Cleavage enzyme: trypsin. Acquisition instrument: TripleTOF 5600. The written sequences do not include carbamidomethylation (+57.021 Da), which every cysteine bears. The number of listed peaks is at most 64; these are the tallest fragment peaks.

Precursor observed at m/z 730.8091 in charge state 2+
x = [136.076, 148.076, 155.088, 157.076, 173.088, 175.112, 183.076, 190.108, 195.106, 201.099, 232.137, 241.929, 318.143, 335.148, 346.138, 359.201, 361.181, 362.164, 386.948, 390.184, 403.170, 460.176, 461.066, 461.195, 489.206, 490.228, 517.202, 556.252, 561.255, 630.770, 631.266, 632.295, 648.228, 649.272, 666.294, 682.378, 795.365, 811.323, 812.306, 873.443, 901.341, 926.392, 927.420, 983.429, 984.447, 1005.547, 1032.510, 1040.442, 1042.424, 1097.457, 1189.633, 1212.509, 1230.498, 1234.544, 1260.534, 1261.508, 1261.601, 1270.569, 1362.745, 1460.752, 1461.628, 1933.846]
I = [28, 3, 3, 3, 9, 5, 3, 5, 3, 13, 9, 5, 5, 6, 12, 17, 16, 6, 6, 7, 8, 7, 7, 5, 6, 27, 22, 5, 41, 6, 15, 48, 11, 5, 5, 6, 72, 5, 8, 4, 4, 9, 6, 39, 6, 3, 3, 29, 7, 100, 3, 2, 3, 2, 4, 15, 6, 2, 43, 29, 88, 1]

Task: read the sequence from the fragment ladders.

A precursor at m/z 730.8091 with charge 2+ means a neutral mass of 1459.604 Da.

In the y series, reading runs from the C-terminus and begins at water plus a proton (19.018):
y2 232.137: +213.119 = a gap that could be G + R, or N + V
y3 361.181: +129.044 = E
y4 490.228: +129.047 = E
y5 561.255: +71.027 = A
y6 632.295: +71.040 = A
y7 795.365: +163.070 = Y
y8 926.392: +131.027 = M
y9 983.429: +57.037 = G
y10 1040.442: +57.013 = G
y11 1097.457: +57.015 = G
y12 1260.534: +163.077 = Y
Subtract the last y ion from the whole peptide (MH+): 200.08 = a gap that could be A + E

Putting the steps together: <200.08>YGGGMYAAEE<213.119>. This is not a full sequence.

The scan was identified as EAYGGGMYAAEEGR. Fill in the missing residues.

200.08 = EA (calculated 200.080)
213.119 = GR (calculated 213.123)
Whole peptide: calculated 1459.604 Da, measured 1459.604.

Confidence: confident, 99%
Peak annotations:
1097.457 → y11
795.365 → y7
632.295 → y6
561.255 → y5
983.429 → y9
1040.442 → y10
136.076 → immonium Y
490.228 → y4
517.202 → b6-H2O
361.181 → y3
346.138 → b3-H2O
926.392 → y8
232.137 → y2
460.176 → b5-H2O
630.770 → y12²⁺
666.294 → y13²⁺
811.323 → b8-H2O
1260.534 → y12
183.076 → b2-H2O